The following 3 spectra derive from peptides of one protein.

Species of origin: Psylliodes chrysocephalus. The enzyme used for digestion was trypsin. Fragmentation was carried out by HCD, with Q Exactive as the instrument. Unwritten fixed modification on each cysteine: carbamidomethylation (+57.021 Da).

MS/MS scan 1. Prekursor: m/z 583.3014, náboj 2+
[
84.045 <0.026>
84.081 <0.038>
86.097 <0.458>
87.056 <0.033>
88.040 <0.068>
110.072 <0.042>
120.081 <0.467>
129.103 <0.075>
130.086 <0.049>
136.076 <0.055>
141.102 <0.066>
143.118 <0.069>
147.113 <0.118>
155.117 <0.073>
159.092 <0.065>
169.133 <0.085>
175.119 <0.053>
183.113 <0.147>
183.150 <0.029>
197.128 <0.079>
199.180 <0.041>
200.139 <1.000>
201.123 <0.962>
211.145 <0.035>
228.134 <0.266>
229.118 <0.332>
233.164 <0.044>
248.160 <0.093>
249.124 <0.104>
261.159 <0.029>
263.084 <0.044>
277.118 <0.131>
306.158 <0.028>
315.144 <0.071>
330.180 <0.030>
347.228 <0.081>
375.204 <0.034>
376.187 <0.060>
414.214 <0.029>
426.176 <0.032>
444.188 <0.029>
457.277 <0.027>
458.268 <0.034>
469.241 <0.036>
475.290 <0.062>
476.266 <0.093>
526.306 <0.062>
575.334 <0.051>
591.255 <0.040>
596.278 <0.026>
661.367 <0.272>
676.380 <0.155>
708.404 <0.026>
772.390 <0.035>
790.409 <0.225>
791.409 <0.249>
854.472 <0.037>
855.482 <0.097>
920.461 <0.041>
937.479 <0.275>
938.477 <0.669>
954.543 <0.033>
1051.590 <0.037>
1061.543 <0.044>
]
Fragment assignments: 147.11 (y1 +K), 248.16 (y2 +T), 347.23 (y3 +V), 475.29 (y4 +Q), 661.37 (y5 +W), 790.41 (y6 +E), 937.48 (y7 +F), 469.24 (y7++), 229.12 (b2 +DL), 376.19 (b3 +F), 129.10 (y1-H2O), 130.09 (y1-NH3), 457.28 (y4-H2O), 88.04 (a1), 201.12 (a2), 200.14 (int. QV-CO), 228.13 (int. QV), 233.16 (int. LF-CO), 249.12 (int. FE-CO), 261.16 (int. LF), 277.12 (int. FE), 315.14 (int. WQ), 414.21 (int. WQV), 426.18 (int. EWQ-H2O), 444.19 (int. EWQ), 591.26 (int. FEWQ), 84.05 (imm(E-H2O)), 84.08 (imm(K-NH3)), 86.10 (imm(L/I)), 120.08 (imm(F)), 159.09 (imm(W))
Best candidate: DLFEWQVTK (highly likely, 90%)

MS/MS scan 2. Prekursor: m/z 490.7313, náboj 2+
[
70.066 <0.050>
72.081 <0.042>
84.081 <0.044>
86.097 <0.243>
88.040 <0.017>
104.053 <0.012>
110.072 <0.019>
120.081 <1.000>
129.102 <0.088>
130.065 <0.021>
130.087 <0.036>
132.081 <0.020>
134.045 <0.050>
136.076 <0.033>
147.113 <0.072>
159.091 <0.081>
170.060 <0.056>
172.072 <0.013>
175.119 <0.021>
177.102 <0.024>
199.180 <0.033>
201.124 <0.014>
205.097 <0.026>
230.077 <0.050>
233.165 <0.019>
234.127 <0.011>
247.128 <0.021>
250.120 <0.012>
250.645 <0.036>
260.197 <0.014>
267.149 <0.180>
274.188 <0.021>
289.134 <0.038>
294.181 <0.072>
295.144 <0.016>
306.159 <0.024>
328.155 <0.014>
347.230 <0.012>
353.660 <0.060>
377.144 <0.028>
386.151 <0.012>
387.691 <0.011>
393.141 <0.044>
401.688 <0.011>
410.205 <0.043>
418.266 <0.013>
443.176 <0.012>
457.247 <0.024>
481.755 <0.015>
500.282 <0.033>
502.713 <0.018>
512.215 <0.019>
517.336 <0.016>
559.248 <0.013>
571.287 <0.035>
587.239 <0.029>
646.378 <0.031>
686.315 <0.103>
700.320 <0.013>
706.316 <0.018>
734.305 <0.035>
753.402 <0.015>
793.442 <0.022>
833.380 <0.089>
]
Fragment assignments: 147.11 (y1 +K), 294.18 (y2 +F), 457.25 (y3 +Y), 571.29 (y4 +N), 686.32 (y5 +D), 833.38 (y6 +F), 295.14 (b2 +FF), 129.10 (y1-H2O), 130.09 (y1-NH3), 267.15 (a2), 230.08 (int. DN), 377.14 (int. FDN), 393.14 (int. DNY), 84.08 (imm(K-NH3)), 88.04 (imm(D)), 120.08 (imm(F)), 136.08 (imm(Y))
Best candidate: FFDNYFK (almost certain, 99%)

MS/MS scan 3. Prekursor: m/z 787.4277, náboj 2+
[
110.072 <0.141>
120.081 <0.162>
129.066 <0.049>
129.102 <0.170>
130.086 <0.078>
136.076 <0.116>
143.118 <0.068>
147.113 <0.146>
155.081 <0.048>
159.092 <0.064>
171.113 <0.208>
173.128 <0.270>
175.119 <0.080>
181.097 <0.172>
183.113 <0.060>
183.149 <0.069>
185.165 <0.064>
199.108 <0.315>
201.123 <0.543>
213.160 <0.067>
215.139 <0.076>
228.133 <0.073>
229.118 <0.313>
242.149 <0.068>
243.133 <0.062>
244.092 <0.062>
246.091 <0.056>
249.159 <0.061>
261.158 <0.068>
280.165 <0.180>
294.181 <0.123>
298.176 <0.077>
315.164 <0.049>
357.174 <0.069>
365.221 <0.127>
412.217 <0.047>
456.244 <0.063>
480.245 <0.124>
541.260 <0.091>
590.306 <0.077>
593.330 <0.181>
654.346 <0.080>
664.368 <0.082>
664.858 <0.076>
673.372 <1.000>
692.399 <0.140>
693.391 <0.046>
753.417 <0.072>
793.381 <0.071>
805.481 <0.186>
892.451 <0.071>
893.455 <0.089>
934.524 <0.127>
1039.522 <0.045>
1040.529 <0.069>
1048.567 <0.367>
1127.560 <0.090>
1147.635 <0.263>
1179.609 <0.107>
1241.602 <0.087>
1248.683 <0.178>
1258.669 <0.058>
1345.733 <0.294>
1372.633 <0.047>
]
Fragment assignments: 147.11 (y1 +K), 294.18 (y2 +F), 365.22 (y3 +A), 480.25 (y4 +D), 593.33 (y5 +L), 692.40 (y6 +V), 805.48 (y7 +L), 934.52 (y8 +E), 1048.57 (y9 +N), 1147.64 (y10 +V), 1248.68 (y11 +T), 1345.73 (y12 +P), 673.37 (y12++), 229.12 (b2 +VE), 129.10 (y1-H2O), 130.09 (y1-NH3), 664.37 (y12-H2O++), 664.86 (y12-NH3++), 201.12 (a2), 298.18 (a3), 171.11 (int. PT-CO), 181.10 (int. PT-H2O), 185.17 (int. LV-CO), 199.11 (int. PT), 213.16 (int. LV), 215.14 (int. EL-CO), 243.13 (int. EL), 244.09 (int. NE), 315.16 (int. TVN), 357.17 (int. NEL), 412.22 (int. PTVN), 456.24 (int. VNEL), 541.26 (int. PTVNE), 654.35 (int. PTVNEL), 120.08 (imm(F))
Best candidate: VEPTVNELVLDAFK (almost certain, 99%)

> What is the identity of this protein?
Peptidase M1 leukotriene A4 hydrolase/aminopeptidase C-terminal domain-containing protein (PSYICH_LOCUS8474, A0A9P0GG77).

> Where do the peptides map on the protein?
VEPTVNELVLDAFK (78-91), FFDNYFK (457-463), DLFEWQVTK (602-610).

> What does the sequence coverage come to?
5%, that is 30 of 640 residues.